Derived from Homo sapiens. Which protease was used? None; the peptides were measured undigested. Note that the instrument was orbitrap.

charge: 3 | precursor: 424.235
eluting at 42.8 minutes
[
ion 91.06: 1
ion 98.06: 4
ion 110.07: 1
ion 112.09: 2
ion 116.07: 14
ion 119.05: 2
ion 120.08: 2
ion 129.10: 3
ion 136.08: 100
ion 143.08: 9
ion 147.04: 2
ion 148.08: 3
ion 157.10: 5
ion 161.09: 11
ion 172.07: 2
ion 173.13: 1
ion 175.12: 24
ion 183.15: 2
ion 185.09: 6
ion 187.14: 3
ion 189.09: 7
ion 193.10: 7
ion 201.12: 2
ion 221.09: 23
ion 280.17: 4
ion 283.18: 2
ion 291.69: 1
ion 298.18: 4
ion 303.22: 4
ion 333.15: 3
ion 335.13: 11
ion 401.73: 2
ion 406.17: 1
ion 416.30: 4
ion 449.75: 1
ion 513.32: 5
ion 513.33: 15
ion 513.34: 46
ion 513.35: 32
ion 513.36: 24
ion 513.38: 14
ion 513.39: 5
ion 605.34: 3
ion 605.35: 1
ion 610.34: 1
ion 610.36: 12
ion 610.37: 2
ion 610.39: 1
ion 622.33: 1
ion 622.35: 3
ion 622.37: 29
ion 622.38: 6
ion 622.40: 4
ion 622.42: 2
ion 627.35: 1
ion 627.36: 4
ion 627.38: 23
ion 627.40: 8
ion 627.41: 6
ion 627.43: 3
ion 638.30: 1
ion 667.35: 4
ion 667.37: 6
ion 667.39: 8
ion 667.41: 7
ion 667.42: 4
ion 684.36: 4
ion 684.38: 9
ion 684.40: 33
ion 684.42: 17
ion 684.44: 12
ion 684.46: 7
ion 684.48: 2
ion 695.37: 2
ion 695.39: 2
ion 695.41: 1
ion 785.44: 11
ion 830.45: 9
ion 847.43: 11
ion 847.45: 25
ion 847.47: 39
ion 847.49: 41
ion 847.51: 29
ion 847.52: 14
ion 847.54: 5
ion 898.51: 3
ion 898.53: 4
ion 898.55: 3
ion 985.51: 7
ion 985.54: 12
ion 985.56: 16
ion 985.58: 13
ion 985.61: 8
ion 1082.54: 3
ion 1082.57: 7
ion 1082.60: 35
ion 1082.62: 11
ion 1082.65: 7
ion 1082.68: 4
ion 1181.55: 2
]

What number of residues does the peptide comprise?
11 amino acid residues.

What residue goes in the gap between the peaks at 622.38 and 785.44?
Gap 163.06: tyrosine (Y), residue mass 163.06.

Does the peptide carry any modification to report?
Negative.

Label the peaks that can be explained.
Imm-R-NH3 = 112.09; Imm-Y = 136.08; a2 = 161.09; y1 = 175.12; b2 = 189.09; y5-NH3 = 605.35; y5 = 622.38; y6 = 785.44; y7 = 898.53; y8 = 985.56; y9 = 1082.62

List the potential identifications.
STPSLYPPPRR, probable

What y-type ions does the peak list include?
y1, y5, y6, y7, y8 and y9.